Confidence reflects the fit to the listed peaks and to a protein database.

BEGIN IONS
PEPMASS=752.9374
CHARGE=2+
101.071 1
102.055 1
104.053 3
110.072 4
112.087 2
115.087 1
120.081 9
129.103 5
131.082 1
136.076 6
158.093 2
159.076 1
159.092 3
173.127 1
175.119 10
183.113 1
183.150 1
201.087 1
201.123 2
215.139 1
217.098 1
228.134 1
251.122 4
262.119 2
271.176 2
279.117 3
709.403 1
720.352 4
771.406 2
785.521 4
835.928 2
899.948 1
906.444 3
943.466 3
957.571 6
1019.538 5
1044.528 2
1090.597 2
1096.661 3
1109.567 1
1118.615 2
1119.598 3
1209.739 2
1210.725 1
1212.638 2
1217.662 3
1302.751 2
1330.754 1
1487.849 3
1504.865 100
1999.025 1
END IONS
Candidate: MFLRGDSVIVVLR (99%)
PTMs: none
Bonds covered: 8 of 12
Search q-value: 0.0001
Protein: Small nuclear ribonucleoprotein Sm D2 (SNRPD2, P62316)
Location: 99-111
Taxon: Homo sapiens
Neutral mass: 1503.860 Da
Annotated peaks: 104.05 is imm M | 112.09 is imm R-17 | 120.08 is imm F | 158.09 is y1-17 | 175.12 is y1 | 251.12 is a2 | 271.18 is y2-17 | 279.12 is b2 | 720.35 is b6 | 785.52 is y7 | 906.44 is b8 | 957.57 is y9 | 1019.54 is b9 | 1096.66 is y10-17 | 1118.62 is b10 | 1209.74 is y11-17 | 1217.66 is b11 | 1302.75 is a12 | 1330.75 is b12 | 1504.87 is precursor

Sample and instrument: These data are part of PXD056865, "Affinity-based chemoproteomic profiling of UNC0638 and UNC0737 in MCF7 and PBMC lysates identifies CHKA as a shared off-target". The sample under study is from Homo sapiens. Recorded for this sample: strain: MCF7; material: whole cell lysate; extract: affinity pull-down on immobilised UNC0965 (biotinylated UNC0638). Digest: trypsin. MS used: Q Exactive. Fragment m/z values are singly charged equivalents where a charge could be assigned, and as recorded otherwise.